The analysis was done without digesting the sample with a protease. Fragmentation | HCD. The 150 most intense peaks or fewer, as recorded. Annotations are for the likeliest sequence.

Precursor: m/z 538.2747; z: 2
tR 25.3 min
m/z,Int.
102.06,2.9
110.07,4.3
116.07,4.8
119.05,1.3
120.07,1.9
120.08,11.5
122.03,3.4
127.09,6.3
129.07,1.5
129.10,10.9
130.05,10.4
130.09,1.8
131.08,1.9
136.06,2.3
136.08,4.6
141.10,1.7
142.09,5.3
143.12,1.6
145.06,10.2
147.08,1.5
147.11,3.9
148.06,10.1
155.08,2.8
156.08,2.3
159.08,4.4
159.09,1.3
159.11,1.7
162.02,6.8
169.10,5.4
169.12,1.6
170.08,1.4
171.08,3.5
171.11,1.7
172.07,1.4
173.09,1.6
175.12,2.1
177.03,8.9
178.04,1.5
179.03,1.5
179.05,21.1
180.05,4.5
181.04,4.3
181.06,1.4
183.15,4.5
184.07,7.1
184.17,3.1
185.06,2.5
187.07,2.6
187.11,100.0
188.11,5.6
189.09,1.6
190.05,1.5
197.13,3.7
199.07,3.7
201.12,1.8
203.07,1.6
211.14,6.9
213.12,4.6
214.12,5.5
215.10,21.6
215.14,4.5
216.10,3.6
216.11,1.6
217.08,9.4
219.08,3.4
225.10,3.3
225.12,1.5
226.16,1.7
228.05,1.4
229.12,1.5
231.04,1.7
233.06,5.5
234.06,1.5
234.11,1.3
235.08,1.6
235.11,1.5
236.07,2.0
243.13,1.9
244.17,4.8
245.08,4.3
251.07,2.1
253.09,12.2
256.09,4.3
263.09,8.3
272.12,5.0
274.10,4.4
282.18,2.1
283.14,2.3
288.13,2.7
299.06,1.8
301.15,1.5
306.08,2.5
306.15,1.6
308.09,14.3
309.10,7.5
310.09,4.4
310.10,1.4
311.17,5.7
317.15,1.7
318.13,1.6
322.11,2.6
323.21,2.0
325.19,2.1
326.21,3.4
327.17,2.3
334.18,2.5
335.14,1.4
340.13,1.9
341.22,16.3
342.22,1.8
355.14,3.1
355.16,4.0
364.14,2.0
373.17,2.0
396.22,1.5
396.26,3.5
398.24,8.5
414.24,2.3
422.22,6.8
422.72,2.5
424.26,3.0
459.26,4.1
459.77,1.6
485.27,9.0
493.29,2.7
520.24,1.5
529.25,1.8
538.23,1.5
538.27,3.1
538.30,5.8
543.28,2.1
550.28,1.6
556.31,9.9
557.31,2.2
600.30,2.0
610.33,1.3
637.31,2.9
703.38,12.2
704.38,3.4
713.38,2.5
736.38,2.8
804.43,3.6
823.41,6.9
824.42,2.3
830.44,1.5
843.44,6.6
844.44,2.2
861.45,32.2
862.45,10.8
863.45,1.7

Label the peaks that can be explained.
120.08 -> imm F; 127.09 -> int. GP-CO; 129.10 -> y1-H2O; 130.09 -> y1-NH3; 131.08 -> int. GT-CO; 145.06 -> int. SG; 147.11 -> y1; 155.08 -> int. GP; 159.08 -> int. GT; 187.11 -> a2; 188.11 -> a2 isotope; 215.10 -> b2; 216.10 -> int. ASG; 216.11 -> b2 isotope; 226.16 -> y2-H2O; 244.17 -> y2; 272.12 -> b3; 288.13 -> int. GTF-H2O; 306.15 -> int. GTF; 323.21 -> y3-H2O; 341.22 -> y3; 342.22 -> y3 isotope; 355.16 -> b4-H2O; 373.17 -> b4; 398.24 -> y4; 422.22 -> y9-H2O 2+; 422.72 -> y9-H2O 2+ isotope; 485.27 -> y5; 520.24 -> b5; 556.31 -> y6; 557.31 -> y6 isotope; 703.38 -> y7; 704.38 -> y7 isotope; 804.43 -> y8; 843.44 -> y9-H2O; 844.44 -> y9-H2O isotope; 861.45 -> y9; 862.45 -> y9 isotope; 863.45 -> y9 2nd isotope

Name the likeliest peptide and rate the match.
{"DVGTFASGPPK": 0.99}